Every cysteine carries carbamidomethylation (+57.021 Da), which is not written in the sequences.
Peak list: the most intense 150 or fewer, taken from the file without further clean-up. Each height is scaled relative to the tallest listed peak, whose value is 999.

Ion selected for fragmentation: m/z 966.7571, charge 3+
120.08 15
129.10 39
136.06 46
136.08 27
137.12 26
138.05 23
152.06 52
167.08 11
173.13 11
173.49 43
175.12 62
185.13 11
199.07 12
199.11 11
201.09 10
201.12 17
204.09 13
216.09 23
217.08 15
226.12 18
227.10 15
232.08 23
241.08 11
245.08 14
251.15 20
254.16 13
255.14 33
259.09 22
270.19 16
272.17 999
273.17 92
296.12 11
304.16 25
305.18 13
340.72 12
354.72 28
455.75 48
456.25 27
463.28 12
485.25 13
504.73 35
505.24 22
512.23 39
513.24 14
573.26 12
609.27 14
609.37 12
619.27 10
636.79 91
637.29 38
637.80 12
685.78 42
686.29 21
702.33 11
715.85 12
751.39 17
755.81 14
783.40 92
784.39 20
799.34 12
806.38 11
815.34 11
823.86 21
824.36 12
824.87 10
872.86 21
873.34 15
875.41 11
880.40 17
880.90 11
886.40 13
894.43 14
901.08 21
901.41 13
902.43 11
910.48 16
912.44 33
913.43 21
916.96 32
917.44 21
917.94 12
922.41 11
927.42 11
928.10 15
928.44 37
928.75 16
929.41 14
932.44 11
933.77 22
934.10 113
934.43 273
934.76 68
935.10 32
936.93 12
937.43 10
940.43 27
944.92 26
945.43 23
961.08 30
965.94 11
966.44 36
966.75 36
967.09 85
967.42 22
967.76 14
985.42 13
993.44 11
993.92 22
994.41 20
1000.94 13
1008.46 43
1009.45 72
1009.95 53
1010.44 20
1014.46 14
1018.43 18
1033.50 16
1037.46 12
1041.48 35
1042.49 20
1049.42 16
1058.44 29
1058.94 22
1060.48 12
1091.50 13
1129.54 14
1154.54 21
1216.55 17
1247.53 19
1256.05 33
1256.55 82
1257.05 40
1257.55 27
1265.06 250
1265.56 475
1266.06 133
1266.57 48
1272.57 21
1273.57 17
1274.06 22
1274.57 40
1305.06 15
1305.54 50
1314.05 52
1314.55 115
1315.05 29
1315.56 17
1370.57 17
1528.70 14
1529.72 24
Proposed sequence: RLGRGS(ph)VSDCSDGTSELEEPLGEDPR
Certainty: 95%
Chemical formula: C112H185N36O50PS
Calculated mass: 2897.2499 Da
Error: -0.1 ppm
Explained intensity: 80%
Species: Homo sapiens
Ions assigned: y2 at 272.17, b24-H3PO4++ 13C at 1265.56, parent-H3PO4+++ 13C at 934.43, b24-H3PO4++ at 1265.06, b24-H3PO4++ 13C2 at 1266.06, b24++ 13C at 1314.55, parent-H3PO4+++ at 934.10, y2 13C at 273.17, y7 at 783.40, b12-H3PO4++ at 636.79, parent+++ 13C at 967.09, b23++ at 1256.55, b19-H3PO4++ at 1009.45, parent-H3PO4+++ 13C2 at 934.76, y1 at 175.12, b19-H3PO4++ 13C at 1009.95, b24++ at 1314.05, b24-NH3++ at 1305.54, b9-H3PO4++ at 455.75, b24-H3PO4++ 13C3 at 1266.57, b9 at 1008.46, b12++ at 685.78, b23++ 13C at 1257.05, y9-H2O++ at 512.23, b12-H3PO4++ 13C at 637.29, parent+++ at 966.75, b9++ at 504.73, y9 at 1041.48, y2-NH3 at 255.14, y8 at 912.44, parent-H3PO4+++ 13C3 at 935.10, parent-NH3+++ at 961.08, b24++ 13C2 at 1315.05, b19++ at 1058.44, b7-H3PO4++ at 354.72, b9-H3PO4++ 13C at 456.25, b23++ 13C2 at 1257.55, b18-H3PO4++ at 944.92, y14 13C at 1529.72, b18-H3PO4++ 13C at 945.43, internal EE at 259.09, b18++ at 993.92, b19++ 13C at 1058.94, parent+++ 13C2 at 967.42, b9++ 13C at 505.24, b12-H3PO4 at 1272.57, y10 at 1154.54, y8 13C at 913.43, b16-H3PO4++ at 823.86, b16++ at 872.86, b12++ 13C at 686.29, y9 13C at 1042.49, b19-H3PO4++ 13C2 at 1010.44, b18++ 13C at 994.41, y7 13C at 784.39, b23-H2O++ at 1247.53, b24++ 13C3 at 1315.56, b17-H3PO4++ at 880.40, b12 at 1370.57, b12-H3PO4 13C at 1273.57, b2 at 270.19, b19-H2O++ at 1049.42, b9-H3PO4 at 910.48, b24-H2O++ at 1305.06, internal SE at 217.08, internal EP at 227.10, y8-H2O at 894.43, internal ED at 245.08, b17++ at 929.41, b14-H2O++ at 755.81, y14 at 1528.70, parent+++ 13C3 at 967.76, b18-NH3++ at 985.42, y2-H2O at 254.16, b6-H3PO4++ at 305.18, b15-H2O++ at 799.34, b6-H3PO4 at 609.37, b16-H3PO4++ 13C at 824.36, y5 at 573.26, b12-H3PO4++ 13C2 at 637.80, internal SE-H2O at 199.07, b8-H2O at 875.41, b7 at 806.38, internal EP-CO at 199.11, internal EE-H2O at 241.08, b17-H3PO4++ 13C at 880.90, b16-H3PO4++ 13C2 at 824.87, b11-H2O++ at 619.27

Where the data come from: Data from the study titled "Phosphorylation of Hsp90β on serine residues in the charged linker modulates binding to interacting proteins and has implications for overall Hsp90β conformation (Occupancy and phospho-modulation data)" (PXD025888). Species: Homo sapiens. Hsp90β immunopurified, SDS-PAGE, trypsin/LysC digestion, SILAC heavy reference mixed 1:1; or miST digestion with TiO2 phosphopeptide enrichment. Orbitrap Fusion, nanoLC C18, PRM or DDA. The instrument was Orbitrap Fusion.